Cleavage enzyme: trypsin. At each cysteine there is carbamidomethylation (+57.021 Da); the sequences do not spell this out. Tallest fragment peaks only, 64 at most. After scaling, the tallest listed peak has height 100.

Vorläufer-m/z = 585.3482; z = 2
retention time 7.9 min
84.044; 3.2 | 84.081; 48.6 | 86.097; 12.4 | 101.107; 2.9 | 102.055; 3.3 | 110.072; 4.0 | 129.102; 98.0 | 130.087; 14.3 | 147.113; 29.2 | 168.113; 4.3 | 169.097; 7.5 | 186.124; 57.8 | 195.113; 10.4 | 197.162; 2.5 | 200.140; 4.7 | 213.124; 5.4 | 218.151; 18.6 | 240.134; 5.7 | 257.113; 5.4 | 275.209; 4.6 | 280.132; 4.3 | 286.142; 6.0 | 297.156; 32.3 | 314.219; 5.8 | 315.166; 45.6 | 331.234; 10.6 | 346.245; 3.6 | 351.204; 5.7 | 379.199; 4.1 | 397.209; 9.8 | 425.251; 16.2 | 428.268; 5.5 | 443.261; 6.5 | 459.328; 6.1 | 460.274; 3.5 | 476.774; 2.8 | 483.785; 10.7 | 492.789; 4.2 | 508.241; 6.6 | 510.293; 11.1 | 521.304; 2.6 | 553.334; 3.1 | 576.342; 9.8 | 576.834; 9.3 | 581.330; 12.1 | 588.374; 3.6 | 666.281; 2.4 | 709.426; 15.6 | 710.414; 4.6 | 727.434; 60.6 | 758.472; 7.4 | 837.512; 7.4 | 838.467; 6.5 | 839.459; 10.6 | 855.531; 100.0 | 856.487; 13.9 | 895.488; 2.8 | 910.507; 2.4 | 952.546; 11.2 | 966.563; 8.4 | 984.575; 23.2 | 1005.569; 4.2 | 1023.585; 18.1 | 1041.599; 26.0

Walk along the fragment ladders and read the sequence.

The precursor m/z of 585.3482 at charge 2+ translates to a neutral mass of 1168.682 Da.

y-ion series, C-terminus onward, starting at 19.018 (water plus a proton):
y1 147.113: +128.095 = K
y2 218.151: +71.038 = A
y3 331.234: +113.083 = L/I
y4 460.274: +129.040 = E
y(n) 727.434: +267.160 = a gap (residues unknown)
y(n) 856.487: +129.053 = E
y(n) 984.575: +128.088 = K
y(n) 1041.599: +57.024 = G
Last y ion to whole peptide (MH+): 128.09 = K

b ions: N-terminus first, starting mass one proton (1.007):
b2 186.124: +185.117 = perhaps G + K (order unknown)
b3 314.219: +128.095 = K
b4 443.261: +129.042 = E
b(n) 710.414: +267.153 = a gap (residues unknown)
b(n) 839.459: +129.045 = E
b(n) 952.546: +113.087 = L/I
b(n) 1023.585: +71.039 = A
Last b ion to MH+ minus water: 128.09 = K

The steps fix KGKE<gap 267.153>ELAK, where a mass stands for residues that they leave open. Each L may be isoleucine.

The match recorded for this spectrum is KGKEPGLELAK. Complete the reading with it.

The gap of 267.153 is PGL, calculated 267.158.
The whole peptide comes to 1168.682 Da, against 1168.682 measured.

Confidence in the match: 98%
Fragment annotation:
147.113 → y1
218.151 → y2
331.234 → y3
460.274 → y4
727.434 → y7
856.487 → y8
984.575 → y9
492.789 → y9++
1041.599 → y10
521.304 → y10++
186.124 → b2
314.219 → b3
443.261 → b4
710.414 → b7
839.459 → b8
952.546 → b9
476.774 → b9++
1023.585 → b10
129.102 → y1-H2O
130.087 → y1-NH3
200.140 → y2-H2O
709.426 → y7-H2O
838.467 → y8-H2O
966.563 → y9-H2O
483.785 → y9-H2O++
168.113 → b2-H2O
169.097 → b2-NH3
425.251 → b4-H2O
1005.569 → b10-H2O
101.107 → a1
576.342 → p-H2O++
576.834 → p-NH3++
297.156 → int(GKE-H2O)
315.166 → int(GKE)
397.209 → int(EPGL)
510.293 → int(PGLEL)
581.330 → int(PGLELA)
84.044 → Imm-E-H2O
84.081 → Imm-K-NH3
86.097 → Imm-L/I
102.055 → Imm-E